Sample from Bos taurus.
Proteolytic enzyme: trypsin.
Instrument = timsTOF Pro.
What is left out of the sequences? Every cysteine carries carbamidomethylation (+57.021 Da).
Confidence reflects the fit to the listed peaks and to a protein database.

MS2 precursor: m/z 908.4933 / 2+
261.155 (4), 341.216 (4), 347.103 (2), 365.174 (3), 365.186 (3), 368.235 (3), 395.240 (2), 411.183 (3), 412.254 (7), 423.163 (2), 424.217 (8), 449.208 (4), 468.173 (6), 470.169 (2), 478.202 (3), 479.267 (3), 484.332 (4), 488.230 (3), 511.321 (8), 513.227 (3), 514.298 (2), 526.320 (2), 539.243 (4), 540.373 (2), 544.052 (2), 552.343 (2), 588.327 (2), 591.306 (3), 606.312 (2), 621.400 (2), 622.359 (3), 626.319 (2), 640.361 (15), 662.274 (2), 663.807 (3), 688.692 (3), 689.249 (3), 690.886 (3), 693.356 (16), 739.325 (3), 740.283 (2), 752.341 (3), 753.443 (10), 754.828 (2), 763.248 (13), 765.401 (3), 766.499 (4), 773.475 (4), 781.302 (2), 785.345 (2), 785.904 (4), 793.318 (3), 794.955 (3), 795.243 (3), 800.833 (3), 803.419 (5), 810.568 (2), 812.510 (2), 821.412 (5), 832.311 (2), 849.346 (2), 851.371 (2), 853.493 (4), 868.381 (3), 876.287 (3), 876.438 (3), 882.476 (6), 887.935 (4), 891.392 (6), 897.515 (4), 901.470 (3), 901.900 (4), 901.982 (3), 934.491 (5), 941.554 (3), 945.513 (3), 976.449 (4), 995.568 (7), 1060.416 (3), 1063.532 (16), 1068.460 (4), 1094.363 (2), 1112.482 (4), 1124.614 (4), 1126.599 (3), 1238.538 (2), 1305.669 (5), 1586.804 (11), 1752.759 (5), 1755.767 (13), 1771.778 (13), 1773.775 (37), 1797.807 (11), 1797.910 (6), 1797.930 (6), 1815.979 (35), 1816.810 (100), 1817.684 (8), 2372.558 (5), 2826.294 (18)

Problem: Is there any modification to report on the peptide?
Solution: No modifications to list.

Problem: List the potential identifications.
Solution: {"VLQGLEIELQSQLSMK": "99%"}

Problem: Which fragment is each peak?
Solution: 341.216 = b3 | 365.186 = y3 | 511.321 = b5 | 622.359 = b6-H2O | 640.361 = b6 | 693.356 = y6 | 753.443 = b7 | 821.412 = y7 | 882.476 = b8 | 934.491 = y8 | 995.568 = b9 | 1063.532 = y9 | 1305.669 = y11 | 1586.804 = y14-NH3 | 1815.979 = precursor

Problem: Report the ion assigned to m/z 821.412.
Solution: What appears at m/z 821.412 is y7, namely the last 7 residues (QSQLSMK), charge 1+.

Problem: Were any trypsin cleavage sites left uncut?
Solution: No missed cleavages.

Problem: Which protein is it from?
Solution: Keratin, type I cytoskeletal 16 (KRT16, P08779, Homo sapiens), residues 339 to 354.